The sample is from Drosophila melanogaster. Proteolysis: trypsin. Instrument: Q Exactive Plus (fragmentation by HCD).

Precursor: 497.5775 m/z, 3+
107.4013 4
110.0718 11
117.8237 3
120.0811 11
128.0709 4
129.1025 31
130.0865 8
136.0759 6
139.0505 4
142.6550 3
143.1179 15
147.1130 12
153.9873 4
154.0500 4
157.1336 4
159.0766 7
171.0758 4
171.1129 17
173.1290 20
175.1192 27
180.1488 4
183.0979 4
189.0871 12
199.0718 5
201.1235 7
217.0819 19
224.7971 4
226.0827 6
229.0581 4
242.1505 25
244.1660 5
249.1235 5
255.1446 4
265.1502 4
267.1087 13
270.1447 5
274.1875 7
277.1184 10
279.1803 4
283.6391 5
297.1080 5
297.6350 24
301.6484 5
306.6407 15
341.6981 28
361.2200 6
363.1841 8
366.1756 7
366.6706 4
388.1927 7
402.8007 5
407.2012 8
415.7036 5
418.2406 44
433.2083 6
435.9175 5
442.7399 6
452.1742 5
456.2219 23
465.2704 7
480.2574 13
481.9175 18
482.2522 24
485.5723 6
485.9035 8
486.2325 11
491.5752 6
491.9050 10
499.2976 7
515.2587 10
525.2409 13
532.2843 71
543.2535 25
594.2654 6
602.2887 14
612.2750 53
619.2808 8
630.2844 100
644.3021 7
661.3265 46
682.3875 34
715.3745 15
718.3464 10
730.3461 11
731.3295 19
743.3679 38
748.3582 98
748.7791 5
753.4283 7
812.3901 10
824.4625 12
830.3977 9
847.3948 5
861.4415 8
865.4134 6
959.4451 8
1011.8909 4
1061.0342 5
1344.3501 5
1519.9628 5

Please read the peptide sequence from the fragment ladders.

The neutral mass is 1489.711 Da for the 3+ precursor at m/z 497.5775.

y ions in order from the C-terminus, measured from water plus a proton (19.018):
y1 175.1192: +156.1014 = R
y2 274.1875: +99.0683 = V
y3 361.2200: +87.0325 = S
y4 418.2406: +57.0206 = G
y5 532.2843: +114.0437 = N
y6 661.3265: +129.0422 = E
y7 748.3582: +87.0317 = S
y8 861.4415: +113.0833 = L/I
From the last y ion up to MH+: 629.28 = an unassigned stretch

b ladder (N-terminus first), start = proton (1.007):
b? 456.2219: +455.2146 = an unassigned stretch
b? 543.2535: +87.0316 = S
b? 630.2844: +87.0309 = S
b? 743.3679: +113.0835 = L/I
b? 830.3977: +87.0298 = S
b? 959.4451: +129.0474 = E

Combined: (455.2146 Da)SSLSENGSVR. These steps give only the mass of each gap. Leu and Ile weigh the same, so both are written L.

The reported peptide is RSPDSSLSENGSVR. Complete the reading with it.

The gap of 455.2146 is RSPD, calculated 455.213.
Its calculated mass is 1489.712 Da, and the precursor gives 1489.711.

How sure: almost certain, 99%
Annotated peaks: 173.13 [int SL-CO] | 175.12 [y1] | 189.09 [int SE-CO] | 199.07 [int SE-H2O] | 201.12 [int SL] | 217.08 [int SE] | 274.19 [y2] | 306.64 [b6-H2O²⁺] | 361.22 [y3] | 363.18 [b7-H2O²⁺] | 415.70 [b8²⁺] | 418.24 [y4] | 456.22 [b4] | 491.58 [p-H2O³⁺] | 491.91 [p-NH3³⁺] | 515.26 [y5-NH3] | 525.24 [b5-H2O] | 532.28 [y5] | 543.25 [b5] | 602.29 [a6] | 612.28 [b6-H2O] | 630.28 [b6] | 644.30 [y6-NH3] | 661.33 [y6] | 715.37 [a7] | 730.35 [y7-H2O] | 731.33 [y7-NH3] | 743.37 [b7] | 748.36 [y7] | 812.39 [b8-H2O] | 830.40 [b8] | 861.44 [y8] | 959.45 [b9]